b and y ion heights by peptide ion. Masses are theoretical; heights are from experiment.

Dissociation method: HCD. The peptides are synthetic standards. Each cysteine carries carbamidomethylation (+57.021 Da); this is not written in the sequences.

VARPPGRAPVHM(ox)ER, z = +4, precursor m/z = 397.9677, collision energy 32
171.113 30 b2
175.119 190 y1
269.165 40 b8(3+)
294.632 50 y4(2+)
304.162 140 y2
327.214 100 b3
367.725 150 b7(2+)
380.225 100 b11(3+)
389.201 20 y10(3+)
403.243 260 b8(2+)
421.552 40 y11(3+)
428.211 10 y7(2+)
451.197 150 y3
451.770 100 b9(2+)
497.265 160 y13(3+)
501.304 999 b10(2+)
569.833 80 b11(2+)
578.341 20 b6
583.298 70 y10(2+)
588.256 40 y4
631.825 70 y11(2+)
902.532 20 b9

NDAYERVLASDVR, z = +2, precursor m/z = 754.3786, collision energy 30
175.119 70 y1
230.077 40 b2
274.187 999 y2
301.114 40 b3
458.272 30 y8(2+)
547.283 20 y5
639.844 220 y11(2+)
660.367 20 y6
749.321 10 b6
759.436 20 y7
1234.570 410 b11

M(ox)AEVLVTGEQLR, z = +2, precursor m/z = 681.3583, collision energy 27
175.119 60 y1
219.080 699 b2
288.203 30 y2
348.122 779 b3
416.262 60 y3
447.191 529 b4
545.304 50 y4
560.275 310 b5
602.326 420 y5
659.343 150 b6
703.373 999 y6
760.391 40 b7
802.442 899 y7
915.526 969 y8
1014.594 509 y9
1143.637 250 y10
1214.674 50 y11

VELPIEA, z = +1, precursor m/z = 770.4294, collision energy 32
219.098 160 y2
229.118 480 b2
332.182 90 y3
342.202 110 b3
429.234 999 y4
439.255 190 b4
542.318 180 y5
552.339 30 b5

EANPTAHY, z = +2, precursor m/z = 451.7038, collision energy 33
182.081 100 y1
201.087 190 b2
294.642 619 y5(2+)
315.130 40 b3
319.140 859 y2
351.664 20 y6(2+)
390.177 330 y3
491.225 360 y4
588.278 999 y5
702.321 140 y6
773.358 30 y7

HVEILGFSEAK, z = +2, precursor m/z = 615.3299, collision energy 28
147.113 420 y1
218.150 230 y2
237.135 819 b2
366.177 110 b3
434.225 100 y4
479.261 180 b4
506.759 150 b9(2+)
592.345 100 b5
638.314 230 y6
751.398 140 y7
796.435 170 b7
864.483 150 y8
993.525 999 y9
1012.510 160 b9
1083.547 210 b10
1092.594 300 y10